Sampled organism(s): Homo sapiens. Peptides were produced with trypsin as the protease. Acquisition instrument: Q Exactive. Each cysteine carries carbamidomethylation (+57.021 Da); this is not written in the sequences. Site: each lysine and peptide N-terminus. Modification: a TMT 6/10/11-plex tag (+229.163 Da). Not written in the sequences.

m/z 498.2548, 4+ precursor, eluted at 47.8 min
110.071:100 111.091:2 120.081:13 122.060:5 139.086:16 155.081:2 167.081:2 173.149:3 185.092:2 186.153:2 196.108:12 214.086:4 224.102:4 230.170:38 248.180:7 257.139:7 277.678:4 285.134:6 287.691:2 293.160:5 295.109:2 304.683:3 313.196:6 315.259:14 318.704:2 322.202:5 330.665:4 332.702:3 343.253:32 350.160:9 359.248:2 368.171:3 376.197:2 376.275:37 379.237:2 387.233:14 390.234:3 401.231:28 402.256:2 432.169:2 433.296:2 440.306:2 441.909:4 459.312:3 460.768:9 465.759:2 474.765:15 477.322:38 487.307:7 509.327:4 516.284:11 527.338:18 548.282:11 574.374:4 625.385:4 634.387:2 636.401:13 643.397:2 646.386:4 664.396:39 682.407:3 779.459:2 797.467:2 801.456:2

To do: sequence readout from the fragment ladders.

Since the precursor at m/z 498.2548 has charge 4+, its neutral mass is 1988.990 Da.

y ions read from the C-terminal end; the starting point is water plus a proton (19.018):
y1 376.275: +357.257 = K(+229.16)
y2 477.322: +101.047 = T
y3 574.374: +97.052 = P
From the last y ion up to MH+: 1415.62 = an open gap

Reading from the N-terminal end, the b series starts at a proton (1.007):
b1 343.253: +342.246 = L/I with the terminal +229.16
b2 440.306: +97.053 = P
b3 527.338: +87.032 = S
b4 664.396: +137.058 = H
b5 801.456: +137.060 = H

Joining the ladders at b 801.456 and y 574.374: 615.17 = an open gap

Reading, N- to C-terminus: LPSHH[615.17]PTK (unresolved stretches are given as masses). Mass does not tell L from I, so L stands for either.

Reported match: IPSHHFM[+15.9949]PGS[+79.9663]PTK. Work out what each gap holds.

615.17: FM[+15.9949]PGS[+79.9663], 615.176 by calculation
The peptide's calculated mass is 1988.995 Da.

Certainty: near certain, 99%
Explained peaks: 376.275 is y1+, 477.322 is y2+, 574.374 is y3+, 287.691 is y3++, 343.253 is b1+, 440.306 is b2+, 527.338 is b3+, 664.396 is b4+, 332.702 is b4++, 801.456 is b5+, 401.231 is b5++, 474.765 is b6++, 548.282 is b7++, 359.248 is y1-NH3+, 459.312 is y2-H2O+, 643.397 is y4-H3PO4+, 322.202 is y4-H3PO4++, 797.467 is y6-H3PO4+, 509.327 is b3-H2O+, 646.386 is b4-H2O+, 465.759 is b6-H2O++, 315.259 is a1+, 636.401 is a4+, 155.081 is internal-PG, 167.081 is internal-PS-H2O, 185.092 is internal-PS, 257.139 is internal-HF-CO, 285.134 is internal-HF, 295.109 is internal-FM[+15.9949], 432.169 is internal-HFM[+15.9949], 110.071 is Imm-H, 120.081 is Imm-F, 230.170 is cleaved tag